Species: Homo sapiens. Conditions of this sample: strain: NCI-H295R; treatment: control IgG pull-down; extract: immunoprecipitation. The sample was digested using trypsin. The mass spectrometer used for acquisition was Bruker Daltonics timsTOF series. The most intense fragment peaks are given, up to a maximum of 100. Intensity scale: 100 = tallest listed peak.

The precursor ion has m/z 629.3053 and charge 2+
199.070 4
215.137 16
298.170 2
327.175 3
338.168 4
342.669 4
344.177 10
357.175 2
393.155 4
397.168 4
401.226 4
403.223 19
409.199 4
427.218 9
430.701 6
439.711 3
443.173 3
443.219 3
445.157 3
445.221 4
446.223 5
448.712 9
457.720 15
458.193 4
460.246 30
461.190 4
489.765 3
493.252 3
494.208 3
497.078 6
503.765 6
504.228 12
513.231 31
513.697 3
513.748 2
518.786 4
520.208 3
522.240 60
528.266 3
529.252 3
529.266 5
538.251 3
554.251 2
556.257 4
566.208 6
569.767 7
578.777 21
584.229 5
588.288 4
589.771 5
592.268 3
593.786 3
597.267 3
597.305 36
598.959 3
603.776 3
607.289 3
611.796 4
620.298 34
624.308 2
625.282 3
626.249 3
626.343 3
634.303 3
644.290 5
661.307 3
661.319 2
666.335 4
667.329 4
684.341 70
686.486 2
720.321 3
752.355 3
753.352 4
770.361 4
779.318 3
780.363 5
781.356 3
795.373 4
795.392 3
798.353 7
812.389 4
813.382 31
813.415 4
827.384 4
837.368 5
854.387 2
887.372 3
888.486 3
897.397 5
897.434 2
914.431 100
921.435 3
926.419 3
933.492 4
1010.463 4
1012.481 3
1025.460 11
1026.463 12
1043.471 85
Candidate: TLETESHGLDR (confidence 99%)
PTMs: none; Molecular formula: C51H84N16O21; Precursor error: -2.9 ppm; Cleavages seen: 8 of 10; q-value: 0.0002; From protein: Signal-induced proliferation-associated 1-like protein 1 (SIPA1L1, O43166); Species: Homo sapiens; Precursor neutral mass: 1256.596 Da
Annotation:
215.137: b2+
342.669: y6++
344.177: b3+
403.223: y3+
427.218: b4-H2O+
443.219: y4-NH3+
445.221: b4+
448.712: y8-H2O++
457.720: y8++
460.246: y4+
513.231: y9-H2O++
522.240: y9++
556.257: b5-H2O+
569.767: y10-H2O++
578.777: y10++
597.305: y5+
620.298: parent-H2O++
661.307: b6+
666.335: y6-H2O+
667.329: y6-NH3+
684.341: y6+
770.361: a7+
780.363: b7-H2O+
795.373: y7-H2O+
798.353: b7+
813.382: y7+
837.368: b8-H2O+
897.397: y8-NH3+
914.431: y8+
1025.460: y9-H2O+
1026.463: y9-NH3+
1043.471: y9+